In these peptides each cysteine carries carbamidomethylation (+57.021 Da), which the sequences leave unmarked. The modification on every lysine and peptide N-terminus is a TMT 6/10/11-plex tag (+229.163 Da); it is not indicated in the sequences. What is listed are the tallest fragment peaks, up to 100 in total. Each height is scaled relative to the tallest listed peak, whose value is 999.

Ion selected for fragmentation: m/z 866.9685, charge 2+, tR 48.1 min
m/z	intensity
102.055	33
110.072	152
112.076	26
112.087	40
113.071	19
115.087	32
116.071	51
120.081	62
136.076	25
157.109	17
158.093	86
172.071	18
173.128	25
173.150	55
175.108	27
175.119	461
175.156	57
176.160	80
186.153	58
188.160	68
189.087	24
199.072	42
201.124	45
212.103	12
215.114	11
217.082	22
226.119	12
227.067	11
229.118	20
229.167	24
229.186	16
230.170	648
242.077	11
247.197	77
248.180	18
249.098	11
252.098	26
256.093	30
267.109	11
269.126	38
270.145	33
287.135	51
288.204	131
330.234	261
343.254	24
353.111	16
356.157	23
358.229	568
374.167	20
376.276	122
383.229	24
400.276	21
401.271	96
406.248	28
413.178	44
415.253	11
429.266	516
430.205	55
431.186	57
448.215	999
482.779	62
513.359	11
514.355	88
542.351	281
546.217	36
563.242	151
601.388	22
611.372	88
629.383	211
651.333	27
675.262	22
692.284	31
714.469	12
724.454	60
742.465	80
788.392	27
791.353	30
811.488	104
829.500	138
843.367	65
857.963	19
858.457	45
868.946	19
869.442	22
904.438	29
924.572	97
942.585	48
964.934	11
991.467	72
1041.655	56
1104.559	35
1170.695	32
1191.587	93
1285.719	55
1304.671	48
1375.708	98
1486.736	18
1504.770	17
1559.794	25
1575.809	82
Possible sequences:
1. QAISLSLVEDGSER (confidence 0.99)
Modifications: only the fixed ones | Explained intensity: 76% | Bond coverage: 11 of 13 | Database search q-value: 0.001 | Source protein: Tight junction-associated protein 1 (Tjap1, Q9DCD5) | Organism: Mus musculus | Precursor neutral mass: 1731.922 Da
Matched peaks: 175.119 -> y1, 448.215 -> y4, 563.242 -> y5, 692.284 -> y6, 791.353 -> y7, 904.438 -> y8, 991.467 -> y9, 1104.559 -> y10, 1191.587 -> y11, 1304.671 -> y12, 1375.708 -> y13, 358.229 -> b1, 429.266 -> b2, 542.351 -> b3, 629.383 -> b4, 742.465 -> b5, 829.500 -> b6, 942.585 -> b7, 1041.655 -> b8, 1170.695 -> b9, 1285.719 -> b10, 157.109 -> y1-H2O, 158.093 -> y1-NH3, 287.135 -> y2-NH3, 374.167 -> y3-NH3, 430.205 -> y4-H2O, 431.186 -> y4-NH3, 546.217 -> y5-NH3, 675.262 -> y6-NH3, 611.372 -> b4-H2O, 724.454 -> b5-H2O, 811.488 -> b6-H2O, 924.572 -> b7-H2O, 330.234 -> a1, 401.271 -> a2, 514.355 -> a3, 601.388 -> a4, 714.469 -> a5, 857.963 -> precursor-H2O++, 858.457 -> precursor-NH3++, 173.128 -> int(IS-CO), 189.087 -> int(SE-CO), 199.072 -> int(SE-H2O), 201.124 -> int(IS), 217.082 -> int(SE), 229.118 -> int(VE), 102.055 -> immonium E, 112.087 -> immonium R-NH3, 230.170 -> intact tag

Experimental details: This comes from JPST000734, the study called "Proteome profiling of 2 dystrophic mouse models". Origin (species): Mus musculus. Sample conditions: strain: C57BL/6 background; material: tibialis anterior muscle; health: mixed: healthy and Duchenne muscular dystrophy models; multiplexed genotypes: wild type, mdx, mdx52 (3 mice each); fraction: IEF fraction 26. Cleaved with trypsin. Instrument: Q Exactive; fragmentation: HCD.